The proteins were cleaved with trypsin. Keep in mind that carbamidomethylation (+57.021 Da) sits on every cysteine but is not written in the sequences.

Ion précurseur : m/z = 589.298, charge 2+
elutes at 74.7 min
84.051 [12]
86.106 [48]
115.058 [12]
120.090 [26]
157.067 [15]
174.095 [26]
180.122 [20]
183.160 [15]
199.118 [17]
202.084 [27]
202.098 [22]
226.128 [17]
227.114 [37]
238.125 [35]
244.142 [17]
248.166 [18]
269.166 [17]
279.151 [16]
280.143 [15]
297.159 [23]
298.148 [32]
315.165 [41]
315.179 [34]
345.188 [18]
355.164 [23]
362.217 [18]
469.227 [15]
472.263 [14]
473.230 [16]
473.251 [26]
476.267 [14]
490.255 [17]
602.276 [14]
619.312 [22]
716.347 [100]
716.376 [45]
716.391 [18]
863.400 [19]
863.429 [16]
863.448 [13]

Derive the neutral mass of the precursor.
Subtract 1.00728 from the m/z and multiply the result by 2: 1176.581 Da.

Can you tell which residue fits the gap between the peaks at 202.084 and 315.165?
Delta = 113.081; match: leucine or isoleucine (L/I) (residue mass 113.084).

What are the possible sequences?
NSLFPEQNTK, 0.99

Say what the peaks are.
490.26 (y4); 619.31 (y5); 716.35 (y6); 863.43 (y7); 202.08 (b2); 315.17 (b3); 473.23 (y4-NH3); 602.28 (y5-NH3); 297.16 (b3-H2O)

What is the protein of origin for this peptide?
Outer inflammatory protein OipA (BB432_02945, A0AAX0RIL0, Helicobacter pylori), residues 59 to 68 (shared; other genes: 6).

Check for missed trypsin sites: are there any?
None were missed.